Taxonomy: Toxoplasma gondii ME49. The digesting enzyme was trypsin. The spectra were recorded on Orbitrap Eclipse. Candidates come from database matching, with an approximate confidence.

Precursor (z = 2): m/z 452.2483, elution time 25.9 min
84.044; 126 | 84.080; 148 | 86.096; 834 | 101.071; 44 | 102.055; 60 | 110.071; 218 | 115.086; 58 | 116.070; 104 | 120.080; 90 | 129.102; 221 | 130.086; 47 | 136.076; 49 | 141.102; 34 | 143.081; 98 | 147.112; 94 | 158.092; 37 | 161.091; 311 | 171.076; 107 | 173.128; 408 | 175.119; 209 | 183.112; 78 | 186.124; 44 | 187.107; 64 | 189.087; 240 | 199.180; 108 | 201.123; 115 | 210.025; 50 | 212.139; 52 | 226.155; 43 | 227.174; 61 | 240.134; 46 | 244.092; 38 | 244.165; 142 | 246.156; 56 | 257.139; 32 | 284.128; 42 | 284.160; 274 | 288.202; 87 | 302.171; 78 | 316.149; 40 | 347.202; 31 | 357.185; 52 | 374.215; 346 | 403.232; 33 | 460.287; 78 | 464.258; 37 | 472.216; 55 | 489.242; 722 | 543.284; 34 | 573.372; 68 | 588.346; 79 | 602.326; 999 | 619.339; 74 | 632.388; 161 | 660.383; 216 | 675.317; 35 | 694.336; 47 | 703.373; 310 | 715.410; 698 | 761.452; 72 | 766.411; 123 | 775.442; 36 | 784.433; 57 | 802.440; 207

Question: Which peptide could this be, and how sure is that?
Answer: TSLIDQAR (99%)

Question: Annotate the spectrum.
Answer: 602.326 = y5; 86.096 = imm(L/I); 489.242 = y4; 715.410 = y6; 173.128 = internal SL-CO; 374.215 = y3; 161.091 = a2; 284.160 = b3-H2O; 189.087 = b2; 175.119 = y1; 802.440 = y7; 84.044 = imm(Q-NH3); 201.123 = internal SL; 199.180 = internal LI-CO; 171.076 = b2-H2O; 183.112 = internal SL-H2O; 302.171 = b3; 227.174 = internal LI; 784.433 = y7-H2O; 246.156 = y2; 472.216 = y4-NH3; 357.185 = y3-NH3; 101.071 = imm(Q); 244.092 = internal DQ; 158.092 = y1-NH3
Probable co-eluting peptide: AASTLLATR, 2+, precursor 452.27. Ions: 143.081 = b2; 347.202 = y3; 460.287 = y4; 573.372 = y5; 761.452 = y7